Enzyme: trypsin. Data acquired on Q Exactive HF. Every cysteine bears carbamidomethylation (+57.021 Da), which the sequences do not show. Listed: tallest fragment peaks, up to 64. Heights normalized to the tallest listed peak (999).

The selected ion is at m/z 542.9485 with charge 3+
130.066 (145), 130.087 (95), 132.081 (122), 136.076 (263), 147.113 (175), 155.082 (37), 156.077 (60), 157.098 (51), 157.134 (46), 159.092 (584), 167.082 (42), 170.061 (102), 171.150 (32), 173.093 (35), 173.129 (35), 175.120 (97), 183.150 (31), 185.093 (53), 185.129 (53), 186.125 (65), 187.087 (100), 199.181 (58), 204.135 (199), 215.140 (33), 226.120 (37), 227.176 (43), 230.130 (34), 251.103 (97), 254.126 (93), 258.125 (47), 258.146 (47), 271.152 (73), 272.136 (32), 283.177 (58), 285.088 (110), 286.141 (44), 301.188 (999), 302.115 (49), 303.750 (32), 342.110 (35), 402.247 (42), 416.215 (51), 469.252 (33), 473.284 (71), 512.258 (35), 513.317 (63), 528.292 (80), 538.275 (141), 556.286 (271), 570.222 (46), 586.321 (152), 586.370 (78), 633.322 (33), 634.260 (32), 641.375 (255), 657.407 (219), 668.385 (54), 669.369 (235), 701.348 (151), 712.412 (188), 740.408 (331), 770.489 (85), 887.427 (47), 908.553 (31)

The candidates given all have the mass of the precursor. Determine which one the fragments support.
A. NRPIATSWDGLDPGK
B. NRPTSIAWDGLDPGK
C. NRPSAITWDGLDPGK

B, sequence NRPTSIAWDGLDPGK. Looking at matched b and y ions, we get 9 for A, 12 for B and 9 for C.

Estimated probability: 0.99
Fragment assignments:
y3: 301.188
imm W: 159.092
b7: 740.408
b5: 556.286
a6: 641.375
b6: 669.369
y2: 204.135
a7: 712.412
y1: 147.113
y6: 586.321
y7: 701.348
b5-18: 538.275
y1-17: 130.087
b2-17: 254.126
a5: 528.292
b2: 271.152
y2-18: 186.125
y3-18: 283.177
IA internal: 185.129
y4: 416.215
WD internal: 302.115
y8: 887.427
AW internal: 258.125
IA-28 internal: 157.134
PTS internal: 286.141
PG internal: 155.082
b9-18^2: 512.258
AW-28 internal: 230.130
b4: 469.252